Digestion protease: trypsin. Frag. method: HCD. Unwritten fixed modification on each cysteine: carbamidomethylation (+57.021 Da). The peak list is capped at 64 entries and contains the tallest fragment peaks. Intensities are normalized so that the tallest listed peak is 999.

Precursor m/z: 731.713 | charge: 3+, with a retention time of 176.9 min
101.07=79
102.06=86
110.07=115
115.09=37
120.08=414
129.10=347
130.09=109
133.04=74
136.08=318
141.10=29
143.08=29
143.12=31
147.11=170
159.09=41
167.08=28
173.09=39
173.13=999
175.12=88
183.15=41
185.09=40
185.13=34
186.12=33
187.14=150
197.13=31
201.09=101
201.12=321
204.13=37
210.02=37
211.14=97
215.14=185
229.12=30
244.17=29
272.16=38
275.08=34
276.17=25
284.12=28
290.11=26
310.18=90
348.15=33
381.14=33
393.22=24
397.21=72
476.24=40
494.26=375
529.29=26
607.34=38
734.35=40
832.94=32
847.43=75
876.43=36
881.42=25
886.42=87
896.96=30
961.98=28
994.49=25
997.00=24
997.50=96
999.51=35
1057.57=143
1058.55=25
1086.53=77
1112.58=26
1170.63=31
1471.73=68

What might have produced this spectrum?
SLAEEALRTDILCNLPSYK
Estimated confidence: 0.99

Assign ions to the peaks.
102.06 [imm E] | 129.10 [y(1)-H2O] | 130.09 [y(1)-NH3] | 133.04 [imm C(cam)] | 136.08 [imm Y] | 147.11 [y(1)] | 167.08 [int(PS-H2O)] | 173.09 [int(AE-CO)] | 173.13 [a(2)] | 183.15 [int(LP-CO)] | 185.09 [int(PS)] | 185.13 [int(LA)] | 201.09 [int(AE)] | 201.12 [b(2)] | 211.14 [int(LP)] | 229.12 [int(DI)] | 244.17 [a(3)] | 272.16 [b(3)] | 275.08 [int(CN)] | 310.18 [y(2)] | 348.15 [int(PSY)] | 397.21 [y(3)] | 476.24 [y(4)-H2O] | 494.26 [y(4)] | 607.34 [y(5)] | 881.42 [y(7)] | 896.96 [y(15)²⁺] | 994.49 [y(8)] | 997.00 [y(17)²⁺] | 1086.53 [b(10)]

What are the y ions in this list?
y1, y2, y3, y4, y5, y7, y8, y15 and y17.

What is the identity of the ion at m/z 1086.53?
m/z 1086.53: b(10), the first 10 residues (SLAEEALRTD), charge 1+.

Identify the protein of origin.
F-box/SPRY domain-containing protein 1 (FBXO45, P0C2W1), residues 86 to 104.

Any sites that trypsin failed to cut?
It contains 1, located after R8.